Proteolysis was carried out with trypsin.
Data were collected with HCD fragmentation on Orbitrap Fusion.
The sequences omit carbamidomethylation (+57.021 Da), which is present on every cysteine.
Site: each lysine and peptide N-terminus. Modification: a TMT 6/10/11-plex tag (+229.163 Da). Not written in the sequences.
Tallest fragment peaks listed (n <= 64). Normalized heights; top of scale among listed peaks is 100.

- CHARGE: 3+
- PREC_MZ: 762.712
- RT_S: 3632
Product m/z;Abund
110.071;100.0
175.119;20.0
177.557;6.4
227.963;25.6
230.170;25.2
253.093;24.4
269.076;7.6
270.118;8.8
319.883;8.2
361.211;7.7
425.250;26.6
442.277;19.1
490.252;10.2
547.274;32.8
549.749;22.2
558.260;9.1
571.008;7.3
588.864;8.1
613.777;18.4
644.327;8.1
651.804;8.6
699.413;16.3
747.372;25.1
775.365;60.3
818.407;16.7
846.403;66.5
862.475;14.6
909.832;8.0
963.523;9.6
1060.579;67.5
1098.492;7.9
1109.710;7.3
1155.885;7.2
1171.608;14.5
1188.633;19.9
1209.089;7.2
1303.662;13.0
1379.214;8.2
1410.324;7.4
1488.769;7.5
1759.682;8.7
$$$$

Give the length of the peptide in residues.
19 residues in total.

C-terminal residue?
Arginine, R.

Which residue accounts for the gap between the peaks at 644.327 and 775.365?
Delta = 131.038; match: methionine (M) (residue mass 131.040).

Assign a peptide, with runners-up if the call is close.
MEGPMAHDQPTYASVPGIR
Chance of being right: 0.99

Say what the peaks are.
110.071 is immonium H, 175.119 is y1, 230.170 is whole tag, 253.093 is internal HD, 361.211 is b1, 425.250 is y4-NH3, 442.277 is y4, 490.252 is b2, 547.274 is b3, 549.749 is b8^2+, 613.777 is b9^2+, 644.327 is b4, 699.413 is y7, 747.372 is y14-H2O^2+, 775.365 is b5, 818.407 is a6, 846.403 is b6, 862.475 is y8, 963.523 is y9, 1060.579 is y10, 1098.492 is b8, 1171.608 is y11-NH3, 1188.633 is y11, 1303.662 is y12

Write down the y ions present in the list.
y1, y4, y7, y8, y9, y10, y11 and y12.

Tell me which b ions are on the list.
b1, b2, b3, b4, b5, b6, b8 and b9.

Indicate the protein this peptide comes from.
Doublesex cognate 73A (dsx-c73A, Q9VV62), residues 615 to 633.

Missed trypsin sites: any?
Zero missed sites.